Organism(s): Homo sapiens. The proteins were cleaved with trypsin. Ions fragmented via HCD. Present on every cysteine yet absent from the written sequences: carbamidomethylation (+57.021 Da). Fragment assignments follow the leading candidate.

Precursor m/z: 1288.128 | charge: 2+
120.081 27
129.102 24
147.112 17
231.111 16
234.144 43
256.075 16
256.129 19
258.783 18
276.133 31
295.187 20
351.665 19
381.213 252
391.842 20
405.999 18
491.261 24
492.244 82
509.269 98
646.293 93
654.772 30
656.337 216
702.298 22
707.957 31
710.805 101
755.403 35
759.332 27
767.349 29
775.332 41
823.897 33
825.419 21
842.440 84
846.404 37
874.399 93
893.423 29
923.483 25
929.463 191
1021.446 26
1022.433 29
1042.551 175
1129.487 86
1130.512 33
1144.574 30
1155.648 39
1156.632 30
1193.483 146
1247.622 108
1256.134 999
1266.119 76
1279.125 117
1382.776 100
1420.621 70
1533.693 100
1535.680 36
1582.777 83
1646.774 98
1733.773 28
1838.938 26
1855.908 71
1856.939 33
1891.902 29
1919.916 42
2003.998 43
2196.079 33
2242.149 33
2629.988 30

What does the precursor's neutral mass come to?
A neutral mass of 2574.241 Da follows from (m/z − 1.00728) × 2.

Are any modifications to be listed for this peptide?
Yes, namely oxidation on M8.

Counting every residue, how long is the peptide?
Number of residues: 22.

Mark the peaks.
| m/z | ion |
|---|---|
| 147.112 | y1 +K |
| 234.144 | y2 +S |
| 381.213 | y3 +F |
| 509.269 | y4 +Q |
| 656.337 | y5 +F |
| 755.403 | y6 +V |
| 842.440 | y7 +S |
| 929.463 | y8 +S |
| 1042.551 | y9 +L |
| 1155.648 | y10 +L |
| 1382.776 | y12 +NL |
| 1144.574 | y20^2+ |
| 646.293 | b5 |
| 775.332 | b6 +E |
| 874.399 | b7 +V |
| 1021.446 | b8 +M(ox) |
| 1193.483 | b10 +GD |
| 1420.621 | b12 +NL |
| 710.805 | b12^2+ |
| 1533.693 | b13 +L |
| 767.349 | b13^2+ |
| 1646.774 | b14 +L |
| 823.897 | b14^2+ |
| 1919.916 | b17 +SSV |
| 129.102 | y1-18 |
| 491.261 | y4-18 |
| 492.244 | y4-17 |
| 825.419 | y7-17 |
| 1129.487 | b10-64 |
| 702.298 | b12-17^2+ |
| 1582.777 | b14-64 |
| 1855.908 | b17-64 |
| 846.404 | a7 |
| 1891.902 | a17 |
| 1279.125 | p-18^2+ |
| 276.133 | int(FQ) |
| 120.081 | immonium F |

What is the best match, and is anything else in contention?
TWSRDEVM(ox)GDNLLLSSVFQFSK - secure, 99%

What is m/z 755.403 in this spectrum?
That peak, m/z 755.403, is y6: the last 6 residues (VFQFSK), charge 1+.